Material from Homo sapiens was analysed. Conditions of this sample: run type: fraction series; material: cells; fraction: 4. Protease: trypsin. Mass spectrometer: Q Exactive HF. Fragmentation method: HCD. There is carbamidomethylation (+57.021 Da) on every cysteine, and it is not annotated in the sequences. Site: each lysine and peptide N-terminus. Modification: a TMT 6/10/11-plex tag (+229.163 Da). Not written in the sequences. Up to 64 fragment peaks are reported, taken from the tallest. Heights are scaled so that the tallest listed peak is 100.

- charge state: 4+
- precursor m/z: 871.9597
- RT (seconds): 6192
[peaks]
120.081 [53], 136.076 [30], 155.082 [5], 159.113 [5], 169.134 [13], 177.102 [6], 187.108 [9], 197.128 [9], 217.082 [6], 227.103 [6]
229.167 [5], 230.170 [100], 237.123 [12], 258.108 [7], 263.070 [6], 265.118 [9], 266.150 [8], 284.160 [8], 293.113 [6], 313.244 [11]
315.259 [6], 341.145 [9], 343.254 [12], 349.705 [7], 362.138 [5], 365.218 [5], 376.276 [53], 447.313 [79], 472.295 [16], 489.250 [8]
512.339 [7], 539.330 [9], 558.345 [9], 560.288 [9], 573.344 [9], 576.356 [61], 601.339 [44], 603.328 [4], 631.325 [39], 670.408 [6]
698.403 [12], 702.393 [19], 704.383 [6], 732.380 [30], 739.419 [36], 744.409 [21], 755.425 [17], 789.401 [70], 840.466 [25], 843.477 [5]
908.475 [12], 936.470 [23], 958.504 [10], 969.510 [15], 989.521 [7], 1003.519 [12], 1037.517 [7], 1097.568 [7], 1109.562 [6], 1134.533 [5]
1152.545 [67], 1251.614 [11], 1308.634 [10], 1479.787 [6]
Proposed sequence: LEEMGFTDVGPENKPVSVQETYEAK (99%)
Modified residues: only the fixed ones
Mass error: +1.3 ppm
Matched intensity: 82%
Backbone bonds with an ion: 18 of 24
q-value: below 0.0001
Organism: Homo sapiens
Fragment matches: [(120.081, "F immonium"), (136.076, "Y immonium"), (155.082, "internal GP"), (159.113, "internal VS-CO"), (169.134, "internal PV-CO"), (187.108, "internal VS"), (197.128, "internal PV"), (217.082, "internal TD"), (227.103, "internal PE"), (230.170, "intact tag"), (237.123, "internal TY-CO"), (258.108, "internal QE"), (265.118, "internal TY"), (266.150, "internal PVS-H2O"), (284.160, "internal PVS"), (293.113, "internal YE"), (315.259, "a1"), (341.145, "internal PEN"), (343.254, "b1"), (376.276, "y1"), (447.313, "y2"), (472.295, "b2"), (558.345, "y3-H2O"), (573.344, "a3"), (576.356, "y3"), (601.339, "b3"), (698.403, "internal PENK"), (704.383, "a4"), (732.380, "b4"), (739.419, "y4"), (789.401, "b5"), (840.466, "y5"), (908.475, "a6"), (936.470, "b6"), (969.510, "y6"), (1003.519, "b14++"), (1037.517, "b7"), (1097.568, "y7"), (1134.533, "b8-H2O"), (1152.545, "b8"), (1251.614, "b9"), (1308.634, "b10"), (1479.787, "y11")]